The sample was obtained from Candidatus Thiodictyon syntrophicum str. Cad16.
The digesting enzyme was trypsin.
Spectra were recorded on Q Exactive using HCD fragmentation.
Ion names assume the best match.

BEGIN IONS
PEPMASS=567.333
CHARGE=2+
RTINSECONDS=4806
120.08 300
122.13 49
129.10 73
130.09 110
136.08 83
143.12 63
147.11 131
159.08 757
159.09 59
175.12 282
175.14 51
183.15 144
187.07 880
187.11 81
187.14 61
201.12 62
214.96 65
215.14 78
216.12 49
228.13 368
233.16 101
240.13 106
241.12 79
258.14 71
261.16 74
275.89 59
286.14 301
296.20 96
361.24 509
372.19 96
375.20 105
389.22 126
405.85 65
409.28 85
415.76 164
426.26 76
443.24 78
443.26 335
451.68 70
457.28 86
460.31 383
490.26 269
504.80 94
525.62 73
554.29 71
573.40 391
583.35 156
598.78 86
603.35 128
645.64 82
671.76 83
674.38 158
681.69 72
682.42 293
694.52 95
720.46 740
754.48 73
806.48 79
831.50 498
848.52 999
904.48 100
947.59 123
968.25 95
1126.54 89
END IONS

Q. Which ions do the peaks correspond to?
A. y1 = 147.11; y3 = 361.24; y4 = 460.31; y5 = 573.40; y6 = 720.46; y7 = 848.52; y8 = 947.59; b2 = 187.07; b3 = 286.14; y1-H2O = 129.10; y1-NH3 = 130.09; y7-NH3 = 831.50; y7-H2O++ = 415.76; a2 = 159.08; a3 = 258.14; int(TI-CO) = 187.14; int(VT) = 201.12; int(TI) = 215.14; int(VQ) = 228.13; int(FL-CO) = 233.16; int(FL) = 261.16; int(VQF) = 375.20; int(QFL) = 389.22; imm. F = 120.08

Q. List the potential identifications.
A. DAVQFLVTIK
How sure: 99%
Could also be: n/a
Another precursor seems to contribute: RIEALVLTEALSIDR (3+, m/z 567.00): y1 = 175.12; y4 = 490.26; b5 = 583.35; y5 = 603.35; y6 = 674.38; b6 = 682.42